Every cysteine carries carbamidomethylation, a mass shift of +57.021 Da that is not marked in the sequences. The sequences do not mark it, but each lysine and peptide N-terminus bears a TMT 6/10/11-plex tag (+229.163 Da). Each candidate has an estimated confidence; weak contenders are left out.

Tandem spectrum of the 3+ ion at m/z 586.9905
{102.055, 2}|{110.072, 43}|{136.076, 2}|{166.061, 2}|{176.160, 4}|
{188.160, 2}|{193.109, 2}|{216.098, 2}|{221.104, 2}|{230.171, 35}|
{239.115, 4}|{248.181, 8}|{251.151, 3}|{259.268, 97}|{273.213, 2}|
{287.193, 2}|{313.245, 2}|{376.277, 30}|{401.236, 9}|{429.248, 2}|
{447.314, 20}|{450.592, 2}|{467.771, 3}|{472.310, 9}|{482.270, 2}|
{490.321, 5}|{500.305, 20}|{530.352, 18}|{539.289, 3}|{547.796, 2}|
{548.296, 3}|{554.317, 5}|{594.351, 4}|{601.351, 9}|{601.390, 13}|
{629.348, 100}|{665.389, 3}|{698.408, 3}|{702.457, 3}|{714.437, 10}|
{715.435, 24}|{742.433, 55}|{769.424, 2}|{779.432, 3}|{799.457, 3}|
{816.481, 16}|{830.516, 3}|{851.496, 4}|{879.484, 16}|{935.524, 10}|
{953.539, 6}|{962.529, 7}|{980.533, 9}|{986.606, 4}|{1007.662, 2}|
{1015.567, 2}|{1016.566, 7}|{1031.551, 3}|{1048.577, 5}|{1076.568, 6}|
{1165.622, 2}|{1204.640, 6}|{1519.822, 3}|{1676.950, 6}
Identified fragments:
b4 629.348
b5 742.433
imm(H) 110.072
cleaved tag 230.171
y1 376.277
y5-CH4SO 715.435
y2 447.314
b3 500.305
y3-CH4SO 530.352
b6 879.484
y6-CH4SO 816.481
y4-CH4SO 601.390
a5 714.437
a4 601.351
b2 401.236
a3 472.310
b7 980.533
b7-H2O 962.529
b8-H2O 1076.568
y7-CH4SO 953.539
a6 851.496
y3 594.351
internal-HT 239.115
y4 665.389
internal-IH 251.151
y5 779.432
internal-TN 216.098
internal-HT-H2O 221.104
b9 1165.622
b8++ 547.796
b1 287.193
imm(E) 102.055
Assignment: GNVEIHTNAM(ox)AK [almost certain]
Modifications: oxidation on M10 | Elemental formula: C69[13C]8H129N19[15N]2O23S | Mass error: -0.2 ppm | Explained intensity: 70% | Protein's organism: Bacillus subtilis | Neutral mass: 1757.950 Da | Order taken from the database: none

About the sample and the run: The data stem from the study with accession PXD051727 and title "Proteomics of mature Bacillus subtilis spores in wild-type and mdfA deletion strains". Sampled organism(s): Bacillus subtilis PY79. Recorded for this sample: strain: PY79; material: mature spores; extract: high pH reversed-phase peptide fraction; fraction: 4. The sample was digested using trypsin. Instrument = Orbitrap Fusion.